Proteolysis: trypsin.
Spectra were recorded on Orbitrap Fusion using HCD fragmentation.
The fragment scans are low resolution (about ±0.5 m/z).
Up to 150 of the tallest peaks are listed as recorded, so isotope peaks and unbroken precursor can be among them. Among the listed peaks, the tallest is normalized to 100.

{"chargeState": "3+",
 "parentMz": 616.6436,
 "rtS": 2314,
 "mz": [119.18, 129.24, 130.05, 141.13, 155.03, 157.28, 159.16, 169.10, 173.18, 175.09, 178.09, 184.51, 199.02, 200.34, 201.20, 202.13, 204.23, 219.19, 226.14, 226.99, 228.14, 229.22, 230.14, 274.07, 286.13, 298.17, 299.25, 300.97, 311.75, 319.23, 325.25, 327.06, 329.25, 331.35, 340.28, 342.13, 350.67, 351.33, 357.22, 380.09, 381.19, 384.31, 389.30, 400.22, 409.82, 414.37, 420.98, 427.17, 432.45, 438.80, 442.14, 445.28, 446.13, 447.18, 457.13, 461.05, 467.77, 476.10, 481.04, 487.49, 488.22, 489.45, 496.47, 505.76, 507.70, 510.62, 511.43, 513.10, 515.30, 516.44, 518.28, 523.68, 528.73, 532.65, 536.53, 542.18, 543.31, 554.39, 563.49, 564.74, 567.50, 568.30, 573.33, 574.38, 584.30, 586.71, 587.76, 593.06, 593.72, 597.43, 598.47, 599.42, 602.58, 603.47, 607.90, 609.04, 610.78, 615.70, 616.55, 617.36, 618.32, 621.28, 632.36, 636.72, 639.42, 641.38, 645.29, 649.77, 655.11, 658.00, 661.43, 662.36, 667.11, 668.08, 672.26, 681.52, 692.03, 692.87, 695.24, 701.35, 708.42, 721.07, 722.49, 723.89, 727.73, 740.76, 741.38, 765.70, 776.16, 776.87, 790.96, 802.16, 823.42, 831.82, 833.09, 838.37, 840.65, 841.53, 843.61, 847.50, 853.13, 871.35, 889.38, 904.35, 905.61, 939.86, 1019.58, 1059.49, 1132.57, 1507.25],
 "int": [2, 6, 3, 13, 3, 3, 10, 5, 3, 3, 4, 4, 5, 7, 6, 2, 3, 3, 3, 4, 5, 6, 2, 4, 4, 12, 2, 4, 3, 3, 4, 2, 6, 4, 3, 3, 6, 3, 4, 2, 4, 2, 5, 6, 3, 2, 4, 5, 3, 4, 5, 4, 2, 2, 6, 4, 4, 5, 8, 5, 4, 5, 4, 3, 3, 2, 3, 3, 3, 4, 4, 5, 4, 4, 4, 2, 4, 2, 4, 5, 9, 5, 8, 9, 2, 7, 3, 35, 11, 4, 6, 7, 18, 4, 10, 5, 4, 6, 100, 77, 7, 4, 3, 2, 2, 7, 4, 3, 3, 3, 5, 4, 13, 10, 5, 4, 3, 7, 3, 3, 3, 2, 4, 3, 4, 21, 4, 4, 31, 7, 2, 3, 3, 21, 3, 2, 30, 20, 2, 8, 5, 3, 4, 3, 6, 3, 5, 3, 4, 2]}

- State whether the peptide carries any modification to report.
  No modifications to list.

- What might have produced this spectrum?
  APEAFEADLDKAEASKR (99%)

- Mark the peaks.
  * 141.13 = a_2
* 169.10 = b_2
* 175.09 = y_1
* 298.17 = b_3
* 331.35 = y_6++
* 573.33 = y_5-NH3
* 593.06 = y_16+++
* 602.58 = y_11++
* 610.78 = p-H2O+++
* 645.29 = b_6
* 661.43 = y_6
* 667.11 = y_12++
* 721.07 = b_14-H2O++
* 740.76 = y_13++
* 776.16 = y_14++
* 831.82 = y_15-H2O++ or y_15-NH3++
* 840.65 = y_15++
* 904.35 = y_8
* 1059.49 = b_10
* 1132.57 = y_10

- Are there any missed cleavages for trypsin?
  2, on the C-terminal side of K11 and K16.